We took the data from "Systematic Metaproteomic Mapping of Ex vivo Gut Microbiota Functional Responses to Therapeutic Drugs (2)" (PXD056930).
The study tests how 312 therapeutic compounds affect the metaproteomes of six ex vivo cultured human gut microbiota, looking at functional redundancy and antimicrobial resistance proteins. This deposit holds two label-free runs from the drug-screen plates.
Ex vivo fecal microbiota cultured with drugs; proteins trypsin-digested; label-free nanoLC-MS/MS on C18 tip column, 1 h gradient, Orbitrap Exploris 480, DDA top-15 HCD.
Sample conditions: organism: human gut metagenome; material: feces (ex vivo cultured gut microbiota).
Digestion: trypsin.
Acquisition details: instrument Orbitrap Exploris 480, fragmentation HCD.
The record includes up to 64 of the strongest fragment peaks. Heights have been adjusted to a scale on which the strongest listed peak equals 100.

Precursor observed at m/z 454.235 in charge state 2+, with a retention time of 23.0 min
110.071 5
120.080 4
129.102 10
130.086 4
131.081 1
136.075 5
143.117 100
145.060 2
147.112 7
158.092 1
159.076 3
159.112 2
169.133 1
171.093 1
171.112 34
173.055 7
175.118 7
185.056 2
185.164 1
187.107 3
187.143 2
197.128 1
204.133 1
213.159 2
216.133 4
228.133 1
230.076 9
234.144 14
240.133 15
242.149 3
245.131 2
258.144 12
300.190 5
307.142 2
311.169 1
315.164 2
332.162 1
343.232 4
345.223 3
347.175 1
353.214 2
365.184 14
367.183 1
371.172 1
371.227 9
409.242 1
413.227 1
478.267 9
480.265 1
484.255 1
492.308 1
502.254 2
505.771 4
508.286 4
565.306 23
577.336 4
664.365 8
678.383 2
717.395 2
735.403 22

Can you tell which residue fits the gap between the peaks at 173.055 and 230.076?
The spacing comes out at 57.021. That corresponds to glycine (G), residue mass 57.021.

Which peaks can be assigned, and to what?
y1 +R at 175.118 | y3 +GI at 345.223 | y4 +Y at 508.286 | y5 +G at 565.306 | b2 +DG at 173.055 | b3 +G at 230.076 | y1-NH3 at 158.092 | a2 at 145.060 | internal-GGI at 228.133 | immonium Y at 136.075

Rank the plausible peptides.
DGGIGYGIR, firm, 99%

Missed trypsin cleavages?
Missed cleavages: none.

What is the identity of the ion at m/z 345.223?
The ion y3 accounts for m/z 345.223: the last 3 residues (GIR), charge 1+.

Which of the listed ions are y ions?
y1, y3, y4 and y5.